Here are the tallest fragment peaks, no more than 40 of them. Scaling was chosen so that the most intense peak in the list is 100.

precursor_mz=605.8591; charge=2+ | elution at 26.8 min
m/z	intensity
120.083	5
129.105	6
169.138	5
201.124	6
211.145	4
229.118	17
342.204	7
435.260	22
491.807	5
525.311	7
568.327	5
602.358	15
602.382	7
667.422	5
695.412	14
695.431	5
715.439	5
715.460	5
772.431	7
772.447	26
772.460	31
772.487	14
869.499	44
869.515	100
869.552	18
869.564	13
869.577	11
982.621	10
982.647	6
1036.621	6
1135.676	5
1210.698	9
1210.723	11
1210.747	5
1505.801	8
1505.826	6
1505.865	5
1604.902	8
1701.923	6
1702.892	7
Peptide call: IDLPGITRVAVG (secure, 99%)
Modified residues: none
Share of listed intensity explained: 48%
Bond coverage: 7 of 11
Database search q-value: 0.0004
From protein: Interferon-induced GTP-binding protein Mx1 (MX1, P20591)
Species: Homo sapiens
Measured neutral mass: 1209.704 Da
Assignments:
a2: 201.124
int. LP: 211.145
b2: 229.118
b3: 342.204
y9(2+): 435.260
y10(2+): 491.807
int. PGITR: 525.311
y6: 602.358
y7: 715.439
y8: 772.460
y9: 869.515
y10: 982.621
b10: 1036.621
b11: 1135.676

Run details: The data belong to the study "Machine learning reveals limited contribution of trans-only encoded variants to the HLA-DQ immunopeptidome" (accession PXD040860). The analysed material came from Homo sapiens. Experimental condition: run type: fraction series; strain: IHW09090; material: HLA-homozygous B lymphoblastoid cells; medium: RPMI with 15% fetal bovine serum and sodium pyruvate; extract: HLA-DQ-bound peptides (SPVL3 antibody affinity eluate); fraction: RP-HPLC fraction 23. Prep note: protease digestion skipped. The peptides were measured on TripleTOF 5600.